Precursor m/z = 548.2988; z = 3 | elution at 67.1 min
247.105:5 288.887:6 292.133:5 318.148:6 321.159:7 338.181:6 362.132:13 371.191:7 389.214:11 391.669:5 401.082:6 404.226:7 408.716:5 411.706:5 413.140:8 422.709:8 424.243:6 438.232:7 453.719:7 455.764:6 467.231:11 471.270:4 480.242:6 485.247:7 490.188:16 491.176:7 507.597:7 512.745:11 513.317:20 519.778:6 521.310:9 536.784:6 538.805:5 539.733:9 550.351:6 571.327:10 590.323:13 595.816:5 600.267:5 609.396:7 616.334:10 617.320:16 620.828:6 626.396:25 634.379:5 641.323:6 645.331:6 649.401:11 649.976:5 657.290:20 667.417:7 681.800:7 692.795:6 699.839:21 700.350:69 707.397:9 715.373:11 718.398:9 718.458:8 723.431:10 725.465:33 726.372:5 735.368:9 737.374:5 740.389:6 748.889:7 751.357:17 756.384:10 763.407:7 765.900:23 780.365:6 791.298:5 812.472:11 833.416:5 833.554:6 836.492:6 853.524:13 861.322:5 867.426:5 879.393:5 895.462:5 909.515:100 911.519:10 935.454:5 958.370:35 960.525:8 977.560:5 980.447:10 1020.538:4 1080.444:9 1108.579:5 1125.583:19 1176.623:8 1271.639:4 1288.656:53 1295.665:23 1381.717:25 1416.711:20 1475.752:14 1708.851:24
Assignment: ILQYSEPYKVQFK
Probability: 99%
Modified residues: none
Formula: C79H119N17O21
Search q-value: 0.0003
Species: Homo sapiens
Measured neutral mass: 1641.875 Da
Peaks accounted for: 909.515 [y7] | 700.350 [y11-17^2] | 1288.656 [y10] | 1416.711 [y11] | 1125.583 [y9] | 389.214 [int PYK] | 812.472 [y6] | 649.401 [y5] | 756.384 [y12-18^2] | 521.310 [y4] | 404.226 [y3-18] | 748.889 [b12^2] | 763.407 [int PYKVQF] | 740.389 [b12-17^2] | 519.778 [y8^2] | 1108.579 [y9-17] | 1271.639 [y10-17] | 1020.538 [y8-18]
Likely interfering peptide: EIQVIPLQR (2+, m/z 548.33): 371.191 [b3] | 626.396 [y5] | 725.465 [y6] | 853.524 [y7]

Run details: The sample analysed here came from Homo sapiens. Sample details: material: esophageal biopsy. Enzyme: trypsin. Acquired on timsTOF Pro 2.